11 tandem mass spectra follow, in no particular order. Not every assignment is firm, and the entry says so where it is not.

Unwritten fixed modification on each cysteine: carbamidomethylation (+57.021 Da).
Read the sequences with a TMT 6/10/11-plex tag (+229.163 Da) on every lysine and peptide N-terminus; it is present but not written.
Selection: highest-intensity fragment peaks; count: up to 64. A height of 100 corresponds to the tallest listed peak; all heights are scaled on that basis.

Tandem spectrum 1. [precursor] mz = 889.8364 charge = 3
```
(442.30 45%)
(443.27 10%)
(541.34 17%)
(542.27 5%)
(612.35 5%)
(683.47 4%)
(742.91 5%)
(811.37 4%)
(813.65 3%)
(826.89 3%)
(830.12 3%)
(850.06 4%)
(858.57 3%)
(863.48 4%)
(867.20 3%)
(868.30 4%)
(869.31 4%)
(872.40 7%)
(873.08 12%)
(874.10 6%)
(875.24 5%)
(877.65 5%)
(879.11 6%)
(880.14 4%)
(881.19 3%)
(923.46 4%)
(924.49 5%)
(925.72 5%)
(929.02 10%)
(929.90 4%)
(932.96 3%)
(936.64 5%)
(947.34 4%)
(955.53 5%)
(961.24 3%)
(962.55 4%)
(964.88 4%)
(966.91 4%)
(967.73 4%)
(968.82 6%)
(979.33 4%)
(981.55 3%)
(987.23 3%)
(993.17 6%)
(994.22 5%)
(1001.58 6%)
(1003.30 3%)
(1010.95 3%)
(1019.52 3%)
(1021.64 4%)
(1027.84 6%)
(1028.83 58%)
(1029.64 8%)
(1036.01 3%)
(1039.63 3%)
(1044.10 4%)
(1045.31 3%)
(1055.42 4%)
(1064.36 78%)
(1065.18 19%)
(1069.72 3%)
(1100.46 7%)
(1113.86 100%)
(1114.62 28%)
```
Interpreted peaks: 442.30 -> y4 | 541.34 -> y5 +V | 612.35 -> y6 +A | 811.37 -> y8 +QA | 924.49 -> y9 +L | 1001.58 -> b8 | 929.02 -> b16 2+ | 1028.83 -> b18 2+ +QA | 1064.36 -> b19 2+ +A | 1113.86 -> b20 2+ +V | 443.27 -> y4 M+1 | 542.27 -> y5 M+1
ID: AFPSVQAAVDSTVQILQAAVPVAR
Assignment confidence: high
Theoretical neutral mass: 2666.4958 Da
Protein's organism: Rattus norvegicus
Specificity: one end was not made by the enzyme

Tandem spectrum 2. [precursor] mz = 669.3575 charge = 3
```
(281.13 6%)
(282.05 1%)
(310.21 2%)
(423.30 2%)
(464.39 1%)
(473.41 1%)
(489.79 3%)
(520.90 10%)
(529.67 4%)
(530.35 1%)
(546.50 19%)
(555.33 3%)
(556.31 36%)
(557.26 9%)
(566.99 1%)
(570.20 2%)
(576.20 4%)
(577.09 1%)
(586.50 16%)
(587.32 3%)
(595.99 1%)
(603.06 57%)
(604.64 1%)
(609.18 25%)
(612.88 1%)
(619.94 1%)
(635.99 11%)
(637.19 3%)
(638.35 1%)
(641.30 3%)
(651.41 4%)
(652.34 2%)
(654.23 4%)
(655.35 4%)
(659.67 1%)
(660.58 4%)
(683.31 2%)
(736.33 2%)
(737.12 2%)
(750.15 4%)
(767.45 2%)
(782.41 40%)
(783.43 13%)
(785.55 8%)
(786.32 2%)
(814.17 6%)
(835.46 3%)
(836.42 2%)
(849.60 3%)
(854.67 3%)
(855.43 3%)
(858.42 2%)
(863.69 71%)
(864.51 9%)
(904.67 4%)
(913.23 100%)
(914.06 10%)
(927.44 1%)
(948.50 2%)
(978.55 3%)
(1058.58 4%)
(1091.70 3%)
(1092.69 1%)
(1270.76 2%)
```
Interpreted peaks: 281.13 -> y2 +VY | 835.46 -> y8 | 948.50 -> y9 +L | 858.42 -> b6 | 1058.58 -> b8 +SI | 586.50 -> b9 2+ +L | 1270.76 -> b10 +V | 635.99 -> b10 2+ | 750.15 -> b12 2+ +NN | 785.55 -> b13 2+ +A | 814.17 -> b14 2+ +G | 863.69 -> b15 2+ +V | 913.23 -> b16 2+ +V | 520.90 -> b8-H2O 2+ | 854.67 -> b15-H2O 2+ | 836.42 -> y8 M+1
ID: EEVGDVSILVNNAGVVY
Assignment confidence: high
Theoretical neutral mass: 2005.0571 Da
Specificity: one end was not made by the enzyme

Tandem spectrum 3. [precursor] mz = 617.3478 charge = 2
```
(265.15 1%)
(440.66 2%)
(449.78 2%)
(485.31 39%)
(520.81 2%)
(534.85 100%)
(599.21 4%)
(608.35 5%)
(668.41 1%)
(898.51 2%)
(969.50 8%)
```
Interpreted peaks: 265.15 -> y2 +VF | 668.41 -> b4 | 898.51 -> b6 +TE | 969.50 -> b7 +A | 608.35 -> p-H2O 2+
ID: DLPITEAVF
Assignment confidence: high
Theoretical neutral mass: 1232.6855 Da
Protein's organism: Rattus norvegicus
Specificity: one end was not made by the enzyme

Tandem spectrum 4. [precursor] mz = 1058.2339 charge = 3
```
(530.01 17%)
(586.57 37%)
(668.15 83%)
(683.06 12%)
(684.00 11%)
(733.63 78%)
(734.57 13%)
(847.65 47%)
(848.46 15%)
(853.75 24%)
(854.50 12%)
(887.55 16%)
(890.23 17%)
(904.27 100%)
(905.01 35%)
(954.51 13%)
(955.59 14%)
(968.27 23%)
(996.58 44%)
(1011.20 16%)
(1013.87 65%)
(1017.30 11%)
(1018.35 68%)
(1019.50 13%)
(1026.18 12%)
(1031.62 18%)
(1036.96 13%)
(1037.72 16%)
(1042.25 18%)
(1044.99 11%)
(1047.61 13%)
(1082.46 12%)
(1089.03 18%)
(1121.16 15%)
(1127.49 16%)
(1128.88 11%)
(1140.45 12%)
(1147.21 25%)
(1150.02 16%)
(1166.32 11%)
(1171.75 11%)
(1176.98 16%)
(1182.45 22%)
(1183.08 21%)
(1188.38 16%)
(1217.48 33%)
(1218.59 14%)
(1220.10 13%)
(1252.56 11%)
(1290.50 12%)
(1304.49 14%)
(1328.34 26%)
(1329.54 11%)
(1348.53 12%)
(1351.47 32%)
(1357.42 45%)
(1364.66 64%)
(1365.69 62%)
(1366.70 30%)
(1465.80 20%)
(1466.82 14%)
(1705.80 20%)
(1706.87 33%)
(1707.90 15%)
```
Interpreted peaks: 955.59 -> y8 | 1706.87 -> y15 | 530.01 -> b6 2+ | 1171.75 -> b7 +I | 586.57 -> b7 2+ | 668.15 -> b8 2+ +Y | 1465.80 -> b9 +M | 733.63 -> b9 2+ | 847.65 -> b11 2+ +PM | 904.27 -> b12 2+ +I | 1017.30 -> b14 2+ +PQ(deam) | 1348.53 -> b20 2+ | 1217.48 -> b18-H2O 2+ | 1466.82 -> b9 M+1 | 1707.90 -> y15 M+1
ID: KGDTVVIYMPMIPQ(deam)AIYAMLACAR selected as M+1
Assignment confidence: very low
Could also be: KGDTVVIYMPMIPQAIYAMLACAR selected as M+2 (very low)
The 1 Da shift has two readings: isotope or deamidation.

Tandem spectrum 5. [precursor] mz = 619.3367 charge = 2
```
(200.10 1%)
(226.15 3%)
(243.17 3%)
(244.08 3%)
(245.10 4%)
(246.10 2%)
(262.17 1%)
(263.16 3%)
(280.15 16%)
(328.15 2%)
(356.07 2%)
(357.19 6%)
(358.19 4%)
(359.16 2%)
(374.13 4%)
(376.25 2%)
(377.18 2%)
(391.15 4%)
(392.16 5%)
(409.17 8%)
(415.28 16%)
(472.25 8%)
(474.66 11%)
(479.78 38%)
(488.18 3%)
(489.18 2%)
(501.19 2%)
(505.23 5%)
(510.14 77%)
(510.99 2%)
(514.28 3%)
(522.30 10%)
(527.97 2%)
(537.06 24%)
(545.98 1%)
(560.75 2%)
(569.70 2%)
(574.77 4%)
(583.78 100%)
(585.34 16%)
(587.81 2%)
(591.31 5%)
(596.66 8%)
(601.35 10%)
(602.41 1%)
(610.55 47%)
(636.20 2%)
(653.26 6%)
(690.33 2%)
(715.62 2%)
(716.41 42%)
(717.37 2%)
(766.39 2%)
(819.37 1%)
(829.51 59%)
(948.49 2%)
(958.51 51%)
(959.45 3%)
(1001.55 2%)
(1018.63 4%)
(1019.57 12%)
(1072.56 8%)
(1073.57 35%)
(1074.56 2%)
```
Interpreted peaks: 280.15 -> y2 +NF | 409.17 -> y3 +E | 522.30 -> y4 +L | 653.26 -> y5 +M | 359.16 -> b1 +E | 472.25 -> b2 +L | 585.34 -> b3 +L | 716.41 -> b4 +M | 829.51 -> b5 +L | 958.51 -> b6 +E | 1072.56 -> b7 +N | 263.16 -> y2-NH3 | 391.15 -> y3-H2O | 392.16 -> y3-NH3 | 505.23 -> y4-NH3 | 610.55 -> p-H2O 2+ | 717.37 -> b4 M+1 | 959.45 -> b6 M+1
ID: ELLMLENF
Assignment confidence: very high
Theoretical neutral mass: 1236.6627 Da
Specificity: one end was not made by the enzyme

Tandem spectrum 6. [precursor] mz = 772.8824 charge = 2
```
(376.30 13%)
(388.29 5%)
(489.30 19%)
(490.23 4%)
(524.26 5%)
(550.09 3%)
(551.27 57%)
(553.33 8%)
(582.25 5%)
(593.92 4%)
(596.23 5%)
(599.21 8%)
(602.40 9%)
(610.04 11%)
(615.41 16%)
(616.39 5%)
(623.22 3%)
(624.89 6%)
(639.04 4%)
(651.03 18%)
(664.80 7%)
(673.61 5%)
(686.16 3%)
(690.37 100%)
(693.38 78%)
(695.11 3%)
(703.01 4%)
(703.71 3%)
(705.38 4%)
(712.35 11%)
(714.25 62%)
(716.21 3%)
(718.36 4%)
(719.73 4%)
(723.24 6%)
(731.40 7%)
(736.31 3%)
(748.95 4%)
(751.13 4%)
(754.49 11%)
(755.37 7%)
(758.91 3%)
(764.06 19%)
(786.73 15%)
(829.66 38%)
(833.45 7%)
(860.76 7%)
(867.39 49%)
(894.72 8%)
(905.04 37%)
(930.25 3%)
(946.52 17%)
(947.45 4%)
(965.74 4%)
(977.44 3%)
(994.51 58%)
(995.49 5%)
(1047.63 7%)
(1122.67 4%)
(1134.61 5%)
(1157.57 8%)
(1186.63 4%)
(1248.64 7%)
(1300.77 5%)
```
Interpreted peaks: 599.21 -> y5 | 712.35 -> y6 +I | 994.51 -> y9 +PGQ | 1157.57 -> y10 +Y | 388.29 -> b2 +SA | 551.27 -> b3 +Y | 705.38 -> b5 +PG | 833.45 -> b6 +Q | 946.52 -> b7 +I | 1047.63 -> b8 +T | 1134.61 -> b9 +S | 1248.64 -> b10 +N | 582.25 -> y5-NH3 | 977.44 -> y9-NH3 | 764.06 -> p-H2O 2+ | 947.45 -> b7 M+1 | 995.49 -> y9 M+1
ID: SAYPGQITSNMF
Assignment confidence: very high
Theoretical neutral mass: 1543.7544 Da
Protein's organism: Bos taurus
Specificity: one end was not made by the enzyme

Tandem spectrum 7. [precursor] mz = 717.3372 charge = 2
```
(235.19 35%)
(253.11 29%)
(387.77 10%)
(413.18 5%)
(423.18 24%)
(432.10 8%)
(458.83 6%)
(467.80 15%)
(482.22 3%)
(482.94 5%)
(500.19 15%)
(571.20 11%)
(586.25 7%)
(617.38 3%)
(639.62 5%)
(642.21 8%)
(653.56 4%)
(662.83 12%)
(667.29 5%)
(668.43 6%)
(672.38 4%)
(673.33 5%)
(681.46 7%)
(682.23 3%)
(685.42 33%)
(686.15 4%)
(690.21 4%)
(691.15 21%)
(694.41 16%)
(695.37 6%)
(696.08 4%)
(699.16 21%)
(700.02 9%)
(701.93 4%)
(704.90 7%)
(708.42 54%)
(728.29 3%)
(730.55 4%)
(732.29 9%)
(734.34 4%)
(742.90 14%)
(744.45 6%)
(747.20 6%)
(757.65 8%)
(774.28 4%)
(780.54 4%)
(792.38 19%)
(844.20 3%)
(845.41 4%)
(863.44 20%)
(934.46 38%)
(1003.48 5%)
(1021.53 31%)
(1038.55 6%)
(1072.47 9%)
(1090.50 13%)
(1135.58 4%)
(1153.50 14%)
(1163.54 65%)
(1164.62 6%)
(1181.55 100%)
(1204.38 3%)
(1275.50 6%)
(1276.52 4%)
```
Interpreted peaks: 253.11 -> y2 +PH | 413.18 -> y3 +C | 500.19 -> y4 +S | 571.20 -> y5 +A | 642.21 -> y6 +A | 691.15 -> b4 | 792.38 -> b5 +T | 863.44 -> b6 +A | 934.46 -> b7 +A | 1021.53 -> b8 +S | 1181.55 -> b9 +C | 235.19 -> y2-H2O | 482.22 -> y4-H2O | 673.33 -> b4-H2O | 774.28 -> b5-H2O | 845.41 -> b6-H2O | 1003.48 -> b8-H2O | 1163.54 -> b9-H2O | 1153.50 -> a9 | 708.42 -> p-H2O 2+ | 1164.62 -> b9-H2O M+1
ID: TCSLTAASCPH
Assignment confidence: very high
Theoretical neutral mass: 1432.6642 Da
Protein's organism: Rattus norvegicus
Specificity: one end was not made by the enzyme

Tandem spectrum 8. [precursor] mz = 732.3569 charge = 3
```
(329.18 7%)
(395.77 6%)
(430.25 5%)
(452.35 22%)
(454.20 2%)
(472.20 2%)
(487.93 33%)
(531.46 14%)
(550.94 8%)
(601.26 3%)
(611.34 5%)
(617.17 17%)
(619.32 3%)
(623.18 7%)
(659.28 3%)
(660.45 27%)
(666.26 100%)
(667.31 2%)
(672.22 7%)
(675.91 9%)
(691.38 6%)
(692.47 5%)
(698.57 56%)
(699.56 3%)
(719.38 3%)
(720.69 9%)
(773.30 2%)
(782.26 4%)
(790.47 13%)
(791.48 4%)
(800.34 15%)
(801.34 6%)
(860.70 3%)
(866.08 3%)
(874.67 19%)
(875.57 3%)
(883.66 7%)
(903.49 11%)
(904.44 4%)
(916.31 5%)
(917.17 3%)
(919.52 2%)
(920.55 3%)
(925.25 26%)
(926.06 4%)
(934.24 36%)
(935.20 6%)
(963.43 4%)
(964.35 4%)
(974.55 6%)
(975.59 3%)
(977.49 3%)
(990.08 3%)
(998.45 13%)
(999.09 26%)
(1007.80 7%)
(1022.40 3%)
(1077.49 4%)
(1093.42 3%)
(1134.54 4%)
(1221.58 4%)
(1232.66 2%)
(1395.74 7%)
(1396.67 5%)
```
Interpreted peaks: 329.18 -> y2 +FY | 430.25 -> y3 +T | 800.34 -> y6 +PSW | 963.43 -> y7 +Y | 1077.49 -> y8 +N | 1134.54 -> y9 +G | 1221.58 -> y10 +S | 719.38 -> b4 | 790.47 -> b5 +A | 903.49 -> b6 +I | 452.35 -> b6 2+ | 974.55 -> b7 +A | 487.93 -> b7 2+ | 531.46 -> b8 2+ +S | 1232.66 -> b10 +GN | 617.17 -> b10 2+ | 1395.74 -> b11 +Y | 698.57 -> b11 2+ | 883.66 -> b14 2+ +PSW | 934.24 -> b15 2+ +T | 550.94 -> b9-H2O 2+ | 874.67 -> b14-H2O 2+ | 925.25 -> b15-H2O 2+ | 998.45 -> b16-H2O 2+ | 691.38 -> a4 | 791.48 -> b5 M+1 | 801.34 -> y6 M+1 | 904.44 -> b6 M+1 | 975.59 -> b7 M+1 | 1396.67 -> b11 M+1
ID: DLFNAIASGNYPSWTFY
Assignment confidence: high
Theoretical neutral mass: 2194.0574 Da
Protein's organism: Rattus norvegicus
Specificity: one end was not made by the enzyme

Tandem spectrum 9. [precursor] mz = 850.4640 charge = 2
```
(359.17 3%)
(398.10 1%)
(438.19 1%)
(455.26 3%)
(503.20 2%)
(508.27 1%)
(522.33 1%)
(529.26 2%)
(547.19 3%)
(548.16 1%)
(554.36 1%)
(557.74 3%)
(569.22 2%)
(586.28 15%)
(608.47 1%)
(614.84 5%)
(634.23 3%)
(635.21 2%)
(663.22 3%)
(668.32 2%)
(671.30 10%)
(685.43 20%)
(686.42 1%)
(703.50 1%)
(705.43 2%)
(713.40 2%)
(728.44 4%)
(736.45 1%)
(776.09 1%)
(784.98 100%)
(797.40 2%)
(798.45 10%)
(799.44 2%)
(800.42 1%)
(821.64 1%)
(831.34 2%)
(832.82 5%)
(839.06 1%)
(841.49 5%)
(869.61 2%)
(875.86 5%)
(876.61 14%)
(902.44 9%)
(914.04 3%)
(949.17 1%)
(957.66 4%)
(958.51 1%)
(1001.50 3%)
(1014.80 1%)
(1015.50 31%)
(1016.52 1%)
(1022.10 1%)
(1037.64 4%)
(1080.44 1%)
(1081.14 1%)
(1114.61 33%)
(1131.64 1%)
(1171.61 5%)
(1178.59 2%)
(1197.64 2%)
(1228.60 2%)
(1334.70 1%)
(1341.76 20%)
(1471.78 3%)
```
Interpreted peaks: 359.17 -> y3 +NLL | 586.28 -> y6 +GGI | 685.43 -> y7 +V | 798.45 -> y8 +I | 869.61 -> y9 +A | 1037.64 -> y11 +PA | 503.20 -> b3 +SGE | 663.22 -> b4 +C | 831.34 -> b6 +PA | 902.44 -> b7 +A | 1015.50 -> b8 +I | 1114.61 -> b9 +V | 1171.61 -> b10 +G | 1228.60 -> b11 +G | 1341.76 -> b12 +I | 455.26 -> y4-NH3 | 841.49 -> p-H2O 2+ | 686.42 -> y7 M+1 | 799.44 -> y8 M+1 | 1016.52 -> b8 M+1
ID: SGECPAAIVGGINLL
Assignment confidence: very high
Theoretical neutral mass: 1698.9177 Da
Protein's organism: Rattus norvegicus
Specificity: one end was not made by the enzyme

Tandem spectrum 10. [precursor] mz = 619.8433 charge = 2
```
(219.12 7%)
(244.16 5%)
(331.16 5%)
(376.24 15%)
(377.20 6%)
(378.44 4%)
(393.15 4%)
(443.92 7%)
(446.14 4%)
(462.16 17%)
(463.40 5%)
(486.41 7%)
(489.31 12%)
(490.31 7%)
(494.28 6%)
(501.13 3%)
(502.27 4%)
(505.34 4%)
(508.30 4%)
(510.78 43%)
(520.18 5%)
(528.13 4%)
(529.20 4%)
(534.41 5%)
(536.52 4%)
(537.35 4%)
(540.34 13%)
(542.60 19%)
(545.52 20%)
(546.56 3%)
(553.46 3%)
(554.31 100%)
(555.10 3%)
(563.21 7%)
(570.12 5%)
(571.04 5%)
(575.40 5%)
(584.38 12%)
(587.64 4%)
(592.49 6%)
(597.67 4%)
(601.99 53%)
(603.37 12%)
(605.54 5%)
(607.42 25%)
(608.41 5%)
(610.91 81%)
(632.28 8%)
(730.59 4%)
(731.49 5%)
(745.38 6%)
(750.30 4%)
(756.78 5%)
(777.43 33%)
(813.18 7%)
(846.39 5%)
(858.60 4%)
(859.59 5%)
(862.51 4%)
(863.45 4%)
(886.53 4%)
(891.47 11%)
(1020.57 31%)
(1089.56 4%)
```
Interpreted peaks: 219.12 -> y2 +SL | 462.16 -> y4 +NE | 575.40 -> y5 +L | 632.28 -> y6 +G | 745.38 -> y7 +I | 846.39 -> y8 +T | 393.15 -> b1 +Y | 494.28 -> b2 +T | 607.42 -> b3 +I | 777.43 -> b5 +GL | 891.47 -> b6 +N | 1020.57 -> b7 +E | 1089.56 -> b8-H2O | 863.45 -> a6 | 610.91 -> p-H2O 2+ | 608.41 -> b3 M+1
ID: YTIGLNESL
Assignment confidence: very high
Theoretical neutral mass: 1237.6757 Da
Specificity: one end was not made by the enzyme

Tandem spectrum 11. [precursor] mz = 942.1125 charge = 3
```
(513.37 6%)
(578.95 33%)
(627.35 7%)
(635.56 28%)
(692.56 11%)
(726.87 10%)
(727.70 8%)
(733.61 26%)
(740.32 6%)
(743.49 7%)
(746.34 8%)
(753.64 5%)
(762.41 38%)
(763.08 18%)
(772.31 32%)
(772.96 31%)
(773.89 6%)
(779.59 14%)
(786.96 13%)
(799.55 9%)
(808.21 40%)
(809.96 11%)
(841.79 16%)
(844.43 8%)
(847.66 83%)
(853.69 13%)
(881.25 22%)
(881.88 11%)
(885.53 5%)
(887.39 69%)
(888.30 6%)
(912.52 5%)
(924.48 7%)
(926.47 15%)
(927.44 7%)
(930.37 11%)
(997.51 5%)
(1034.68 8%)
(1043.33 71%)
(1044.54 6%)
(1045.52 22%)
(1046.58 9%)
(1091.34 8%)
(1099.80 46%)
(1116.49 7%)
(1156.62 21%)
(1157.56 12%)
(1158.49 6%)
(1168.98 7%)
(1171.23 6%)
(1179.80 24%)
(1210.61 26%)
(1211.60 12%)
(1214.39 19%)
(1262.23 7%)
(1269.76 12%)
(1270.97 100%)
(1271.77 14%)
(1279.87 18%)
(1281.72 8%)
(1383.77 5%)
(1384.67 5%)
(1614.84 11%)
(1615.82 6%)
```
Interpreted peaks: 627.35 -> y5 | 740.32 -> y6 +I | 1210.61 -> y10 | 1281.72 -> y11 +A | 746.34 -> b5 | 930.37 -> b7 +PS | 1156.62 -> b9 +LI | 578.95 -> b9 2+ | 1269.76 -> b10 +L | 635.56 -> b10 2+ | 1383.77 -> b11 +N | 692.56 -> b11 2+ | 772.31 -> b12 2+ +C | 1614.84 -> b13 +A | 808.21 -> b13 2+ | 1099.80 -> b18 2+ | 1179.80 -> b19 2+ +C | 1279.87 -> b21 2+ +SI | 912.52 -> b7-H2O | 847.66 -> b14-H2O 2+ | 1270.97 -> b21-H2O 2+ | 1043.33 -> b17 2+ or b8 | 1157.56 -> b9 M+1 | 1211.60 -> y10 M+1 | 1384.67 -> b11 M+1 | 1615.82 -> b13 M+1
ID: GSPCDPSLILNCAPCNVICSITF
Assignment confidence: high
Theoretical neutral mass: 2823.3267 Da
Specificity: one end was not made by the enzyme

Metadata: Sample from Rattus norvegicus. Conditions of this sample: strain: Han Wistar (RjHan:WI); time: 12 weeks on diet; diet: CDAA and CSAA animals mixed in one TMT plex. The proteins underwent trypsin digestion. How were the spectra acquired? On Orbitrap Fusion Lumos, using CID. MS2 resolution: low (0.5 m/z tolerance).